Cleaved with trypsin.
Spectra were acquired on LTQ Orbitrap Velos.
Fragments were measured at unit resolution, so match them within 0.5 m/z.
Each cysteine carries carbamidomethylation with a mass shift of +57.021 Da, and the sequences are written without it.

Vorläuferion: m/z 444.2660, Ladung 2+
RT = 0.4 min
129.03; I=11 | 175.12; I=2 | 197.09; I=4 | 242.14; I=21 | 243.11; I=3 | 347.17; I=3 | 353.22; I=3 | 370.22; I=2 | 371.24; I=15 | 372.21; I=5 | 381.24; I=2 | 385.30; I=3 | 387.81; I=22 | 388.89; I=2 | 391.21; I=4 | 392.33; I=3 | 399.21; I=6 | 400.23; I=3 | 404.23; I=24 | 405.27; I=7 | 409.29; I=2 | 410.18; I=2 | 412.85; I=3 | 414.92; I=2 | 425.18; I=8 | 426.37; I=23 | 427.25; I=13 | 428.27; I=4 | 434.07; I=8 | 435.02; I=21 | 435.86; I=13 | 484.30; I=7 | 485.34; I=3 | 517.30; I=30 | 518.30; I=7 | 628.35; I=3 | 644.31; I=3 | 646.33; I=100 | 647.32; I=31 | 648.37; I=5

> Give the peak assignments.
646.33	y6
647.32	y6 iso1
517.30	y5
404.23	y4
387.81	y7 2+
435.02	precursor-H2O 2+
242.14	b2
371.24	b3
518.30	y5 iso1
405.27	y4 iso1
484.30	b4
372.21	b3 iso1
353.22	b3-H2O
347.17	y3
628.35	y6-H2O
485.34	b4 iso1
175.12	y1

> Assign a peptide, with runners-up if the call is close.
LKELGATR
Assignment confidence: very strong

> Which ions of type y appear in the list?
y1, y3, y4, y5, y6 and y7.

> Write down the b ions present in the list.
b2, b3 and b4.

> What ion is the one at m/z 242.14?
m/z 242.14 corresponds to b2, i.e. the first 2 residues (LK), charge 1+.

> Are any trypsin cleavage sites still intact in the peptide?
Yes, 1: after K2.